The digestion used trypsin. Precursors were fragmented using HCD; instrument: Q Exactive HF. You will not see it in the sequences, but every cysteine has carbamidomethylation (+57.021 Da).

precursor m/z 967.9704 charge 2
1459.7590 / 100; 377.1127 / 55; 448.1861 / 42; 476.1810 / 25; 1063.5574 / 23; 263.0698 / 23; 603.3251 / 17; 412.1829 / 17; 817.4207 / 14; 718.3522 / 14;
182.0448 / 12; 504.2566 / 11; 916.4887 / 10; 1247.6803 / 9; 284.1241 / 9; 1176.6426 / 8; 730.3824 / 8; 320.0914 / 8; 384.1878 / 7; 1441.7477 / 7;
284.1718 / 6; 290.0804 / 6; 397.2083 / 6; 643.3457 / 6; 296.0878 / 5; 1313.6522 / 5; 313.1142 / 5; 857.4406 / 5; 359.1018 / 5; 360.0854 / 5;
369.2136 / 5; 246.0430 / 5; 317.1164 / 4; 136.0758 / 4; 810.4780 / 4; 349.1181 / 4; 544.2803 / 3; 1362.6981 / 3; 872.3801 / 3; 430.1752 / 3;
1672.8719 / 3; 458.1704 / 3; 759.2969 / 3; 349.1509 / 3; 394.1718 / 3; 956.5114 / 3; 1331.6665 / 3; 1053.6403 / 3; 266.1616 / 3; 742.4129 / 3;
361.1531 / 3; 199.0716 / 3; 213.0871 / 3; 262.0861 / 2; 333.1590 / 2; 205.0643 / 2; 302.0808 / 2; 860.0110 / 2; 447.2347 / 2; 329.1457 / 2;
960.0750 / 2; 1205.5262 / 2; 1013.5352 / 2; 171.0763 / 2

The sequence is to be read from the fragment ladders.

Taking the precursor at m/z 967.9704 with its charge of 2+, we get a neutral mass of 1933.926 Da.

y ladder, starting at 19.018 for water plus a proton, read from the C-terminus:
y2 284.1718: +265.1540 = a gap (could be H + K, in either order)
y3 447.2347: +163.0629 = Y
y4 504.2566: +57.0219 = G
y5 603.3251: +99.0685 = V
y6 718.3522: +115.0271 = D
y7 817.4207: +99.0685 = V
y8 916.4887: +99.0680 = V
y9 1063.5574: +147.0687 = F
y10 1176.6426: +113.0852 = L/I
y11 1247.6803: +71.0377 = A
y12 1362.6981: +115.0178 = D
y13 1459.7590: +97.0609 = P
y? 1672.8719: +213.1129 = a gap (could be G + R, or N + V, in either order)
From the final y ion to the full peptide (MH+): 262.06 = a gap (could be D + M(+15.99), or M + M, in either order)

b-ion series, N-terminus onward, starting at 1.007 (a proton):
b2 263.0698: +262.0625 = a gap (could be D + M(+15.99), or M + M, in either order)
b3 320.0914: +57.0216 = G
b4 377.1127: +57.0213 = G
b5 476.1810: +99.0683 = V
b? 759.2969: +283.1159 = a gap (could be P + W, in either order)
b? 872.3801: +113.0832 = L/I

That gives <262.0625>GGVPDALFVVDVGY<265.1540>; these steps do not settle the rest. Any L could be I.

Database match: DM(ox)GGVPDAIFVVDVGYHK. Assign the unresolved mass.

262.0625 Da is DM(ox), whose residues add up to 262.062.
265.1540 Da is HK, whose residues add up to 265.154.
The whole peptide comes to 1933.924 Da, against 1933.926 measured.

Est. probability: 0.99
Peak annotations:
Imm-Y	136.0758
b2-CH4SO	199.0716
int(M(ox)G)	205.0643
int(PD)	213.0871
int(M(ox)GG)	262.0861
b2	263.0698
y2-H2O	266.1616
int(PDA)	284.1241
y2	284.1718
b3-H2O	302.0808
b4-CH4SO	313.1142
b3	320.0914
a4	349.1181
b4-H2O	359.1018
int(M(ox)GGV)	361.1531
b4	377.1127
int(PDAI)	397.2083
b5-CH4SO	412.1829
y3	447.2347
a5	448.1861
b5-H2O	458.1704
b5	476.1810
y4	504.2566
int(PDAIF)	544.2803
y5	603.3251
int(PDAIFV)	643.3457
y6	718.3522
y13^2	730.3824
b8	759.2969
y7	817.4207
b9	872.3801
y8	916.4887
y9	1063.5574
y10	1176.6426
y11	1247.6803
y12	1362.6981
y13-H2O	1441.7477
y13	1459.7590
y16	1672.8719